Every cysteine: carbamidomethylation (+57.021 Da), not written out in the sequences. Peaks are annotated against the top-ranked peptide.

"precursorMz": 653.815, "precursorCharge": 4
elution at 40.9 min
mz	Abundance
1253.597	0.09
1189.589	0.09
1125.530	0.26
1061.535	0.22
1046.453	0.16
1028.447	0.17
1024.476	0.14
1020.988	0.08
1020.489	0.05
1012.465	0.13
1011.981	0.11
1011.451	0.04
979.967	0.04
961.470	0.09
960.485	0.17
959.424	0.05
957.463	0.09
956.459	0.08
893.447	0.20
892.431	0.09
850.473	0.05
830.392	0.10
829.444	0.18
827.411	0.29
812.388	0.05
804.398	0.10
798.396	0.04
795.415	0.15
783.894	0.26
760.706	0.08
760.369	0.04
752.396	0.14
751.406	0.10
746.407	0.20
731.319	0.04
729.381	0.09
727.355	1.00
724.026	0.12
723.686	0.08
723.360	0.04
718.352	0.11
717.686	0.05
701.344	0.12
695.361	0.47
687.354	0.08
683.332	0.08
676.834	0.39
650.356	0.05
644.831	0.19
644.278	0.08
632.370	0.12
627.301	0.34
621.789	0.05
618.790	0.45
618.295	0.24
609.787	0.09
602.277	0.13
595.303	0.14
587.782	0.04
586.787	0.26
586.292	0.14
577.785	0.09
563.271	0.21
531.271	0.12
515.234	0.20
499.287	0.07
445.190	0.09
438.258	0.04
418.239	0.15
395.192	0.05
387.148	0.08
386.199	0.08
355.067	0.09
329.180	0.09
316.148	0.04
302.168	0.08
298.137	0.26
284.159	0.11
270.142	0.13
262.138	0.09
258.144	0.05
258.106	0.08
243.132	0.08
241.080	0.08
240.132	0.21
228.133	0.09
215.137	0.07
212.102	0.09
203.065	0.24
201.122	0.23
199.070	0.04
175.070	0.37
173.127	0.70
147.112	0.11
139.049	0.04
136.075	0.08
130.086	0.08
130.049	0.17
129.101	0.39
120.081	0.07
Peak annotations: y1-H2O (129.101); y1-NH3 (130.086); y1 (147.112); internal SL-CO (173.127); a2 (175.070); internal SL (201.122); b2 (203.065); internal IT (215.137); internal VQ (228.133); internal EK-H2O (240.132); internal LE (243.132); internal QE (258.106); internal EK (258.144); y2 (262.138); internal SIT-H2O (284.159); b3-H2O (298.137); internal SIT (302.168); b3 (316.148); internal TVQ (329.180); internal EKQ (386.199); internal QEE (387.148); y3 (418.239); b4 (445.190); internal LEKQ (499.287); y9-CH4SO²⁺ (531.271); y9²⁺ (563.271); y10-CH4SO²⁺ (595.303); y10-H2O²⁺ (618.295); y10-NH3²⁺ (618.790); b11-H2O²⁺ (621.789); y10²⁺ (627.301); y5 (632.370); y11-CH4SO²⁺ (644.831); y11²⁺ (676.834); b6-H2O (683.332); y12-CH4SO²⁺ (695.361); b6 (701.344); y12-H2O²⁺ (718.352); y18³⁺ (723.360); y12²⁺ (727.355); y6-NH3 (729.381); y6 (746.407); y13²⁺ (783.894); y14-CH4SO²⁺ (795.415); b7-H2O (812.388); y14²⁺ (827.411); y7-CH4SO (829.444); b7 (830.392); y7 (893.447); y16²⁺ (956.459); b8 (959.424); y8-CH4SO (960.485); y17-NH3²⁺ (1011.981); y17²⁺ (1020.489); y17²⁺ isotope (1020.988); y8 (1024.476); b9-H2O (1028.447); b9 (1046.453); y9-CH4SO (1061.535); y9 (1125.530); y10-CH4SO (1189.589); y10 (1253.597)
Suggested sequence: DSLEKQEESITVQTMM[+15.9949]NTLRDK, probability 95%
Intensity explained: 77% | Bonds covered: 19 of 21 | Protein: Secernin-1 (SCRN1, Q12765) | Location: 240-261 | Organism: Homo sapiens | Precursor neutral mass: 2611.231 Da

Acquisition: The sample was sourced from Homo sapiens. The proteins had been digested by trypsin. Fragmentation: HCD.